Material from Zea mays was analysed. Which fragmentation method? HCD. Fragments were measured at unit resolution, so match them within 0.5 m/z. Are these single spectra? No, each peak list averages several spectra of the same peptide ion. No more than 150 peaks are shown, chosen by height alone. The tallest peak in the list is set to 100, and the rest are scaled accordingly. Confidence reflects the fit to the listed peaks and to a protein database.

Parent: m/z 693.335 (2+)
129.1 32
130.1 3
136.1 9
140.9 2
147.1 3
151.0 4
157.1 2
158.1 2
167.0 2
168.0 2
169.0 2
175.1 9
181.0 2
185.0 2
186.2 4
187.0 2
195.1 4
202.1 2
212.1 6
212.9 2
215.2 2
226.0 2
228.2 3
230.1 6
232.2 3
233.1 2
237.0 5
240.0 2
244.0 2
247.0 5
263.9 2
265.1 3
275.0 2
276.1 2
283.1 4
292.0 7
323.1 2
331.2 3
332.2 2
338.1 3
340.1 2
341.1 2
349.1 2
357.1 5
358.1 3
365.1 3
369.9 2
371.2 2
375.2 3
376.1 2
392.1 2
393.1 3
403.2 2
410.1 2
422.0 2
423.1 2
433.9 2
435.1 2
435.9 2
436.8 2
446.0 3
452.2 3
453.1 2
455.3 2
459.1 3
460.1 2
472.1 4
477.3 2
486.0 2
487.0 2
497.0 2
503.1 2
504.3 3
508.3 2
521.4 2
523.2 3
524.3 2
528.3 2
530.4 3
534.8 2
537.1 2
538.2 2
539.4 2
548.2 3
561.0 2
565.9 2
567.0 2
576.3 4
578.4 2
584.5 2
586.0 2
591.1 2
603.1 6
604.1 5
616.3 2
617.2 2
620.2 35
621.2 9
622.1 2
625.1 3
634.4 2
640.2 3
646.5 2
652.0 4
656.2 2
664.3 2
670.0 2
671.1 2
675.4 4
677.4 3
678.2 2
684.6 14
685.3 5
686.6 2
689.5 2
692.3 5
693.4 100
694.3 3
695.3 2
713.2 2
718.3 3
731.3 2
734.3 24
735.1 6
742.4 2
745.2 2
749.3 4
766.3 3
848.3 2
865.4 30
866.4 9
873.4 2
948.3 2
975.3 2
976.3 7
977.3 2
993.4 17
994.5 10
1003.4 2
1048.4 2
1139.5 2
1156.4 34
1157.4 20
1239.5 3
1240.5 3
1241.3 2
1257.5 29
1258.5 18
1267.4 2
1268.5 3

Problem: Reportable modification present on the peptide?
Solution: No, nothing to report.

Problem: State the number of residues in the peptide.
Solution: 11 residues in total.

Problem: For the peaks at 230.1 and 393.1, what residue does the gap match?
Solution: The interval measures 163.0 and matches tyrosine (Y), residue mass 163.1.

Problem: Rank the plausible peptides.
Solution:
* KTYQMNPANYR, near certain

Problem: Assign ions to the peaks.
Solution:
mz,ion
136.1,Y immonium
158.1,y1-NH3
175.1,y1
202.1,a2
212.1,b2-H2O
230.1,b2
338.1,y2
365.1,a3
375.2,b3-H2O
393.1,b3
435.1,y3-NH3
452.2,y3
503.1,b4-H2O
504.3,b4-NH3
523.2,y4
620.2,y5
621.2,y5 isotope
684.6,parent-H2O++
734.3,y6
735.1,y6 isotope
749.3,b6-NH3
766.3,b6
848.3,y7-NH3
865.4,y7
866.4,y7 isotope
993.4,y8
994.5,y8 isotope
1048.4,b9
1156.4,y9
1157.4,y9 isotope
1239.5,y10-H2O
1240.5,y10-NH3
1241.3,y10-NH3 isotope
1257.5,y10
1258.5,y10 isotope

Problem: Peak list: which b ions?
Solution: b2, b3, b6 and b9.

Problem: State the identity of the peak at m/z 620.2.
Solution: The ion y5 gives the peak at m/z 620.2; it corresponds to the last 5 residues (PANYR), charge 1+.

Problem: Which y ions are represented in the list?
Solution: y1, y2, y3, y4, y5, y6, y7, y8, y9 and y10.